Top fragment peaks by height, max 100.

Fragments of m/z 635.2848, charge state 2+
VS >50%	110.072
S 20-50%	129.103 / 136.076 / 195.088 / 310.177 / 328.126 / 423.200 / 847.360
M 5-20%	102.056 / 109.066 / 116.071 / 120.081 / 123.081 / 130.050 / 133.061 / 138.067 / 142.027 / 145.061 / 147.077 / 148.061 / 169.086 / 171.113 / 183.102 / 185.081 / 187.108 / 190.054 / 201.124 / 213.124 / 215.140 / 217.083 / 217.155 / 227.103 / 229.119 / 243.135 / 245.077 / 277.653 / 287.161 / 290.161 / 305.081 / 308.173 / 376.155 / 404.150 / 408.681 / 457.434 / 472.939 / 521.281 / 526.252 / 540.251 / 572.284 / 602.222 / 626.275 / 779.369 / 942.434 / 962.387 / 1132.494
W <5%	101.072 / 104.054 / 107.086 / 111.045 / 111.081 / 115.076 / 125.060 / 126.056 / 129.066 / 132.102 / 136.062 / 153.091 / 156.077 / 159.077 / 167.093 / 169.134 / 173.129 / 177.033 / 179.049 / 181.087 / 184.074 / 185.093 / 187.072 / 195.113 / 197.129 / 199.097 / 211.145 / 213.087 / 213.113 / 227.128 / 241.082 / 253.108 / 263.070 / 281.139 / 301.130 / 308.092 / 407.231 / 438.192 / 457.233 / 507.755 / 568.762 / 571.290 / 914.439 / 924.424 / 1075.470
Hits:
1. HGIDPTGTYHGD, 0.99
Chemical formula: C54H76N16O20 | Mass error: +10.1 ppm | Matched intensity: 37% | Bond coverage: 8 of 11 | Observed mass: 1268.555 Da | Residues whose order the peaks leave open: P5-T8
Identified fragments: 328.126 y3 +HGD, 847.360 y8, 962.387 y9 +D, 1075.470 y10 +I, 1132.494 y11 +G, 195.088 b2 +HG, 308.173 b3 +I, 423.200 b4 +D, 779.369 b8, 942.434 b9 +Y, 540.251 b10 2+ +H, 568.762 b11 2+ +G, 290.161 b3-H2O, 924.424 b9-H2O, 167.093 a2, 914.439 a9, 626.275 precursor-H2O 2+, 110.072 H immonium, 136.076 Y immonium

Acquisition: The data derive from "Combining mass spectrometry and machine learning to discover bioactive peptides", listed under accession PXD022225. Species sampled: Mus musculus. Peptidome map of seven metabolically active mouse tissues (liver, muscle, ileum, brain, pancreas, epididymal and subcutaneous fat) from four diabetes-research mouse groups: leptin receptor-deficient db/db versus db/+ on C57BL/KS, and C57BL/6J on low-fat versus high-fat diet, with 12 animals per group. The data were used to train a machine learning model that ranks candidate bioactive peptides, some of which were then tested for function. A protease was not used on the sample before the peptides were measured. Spectra were acquired by HCD fragmentation.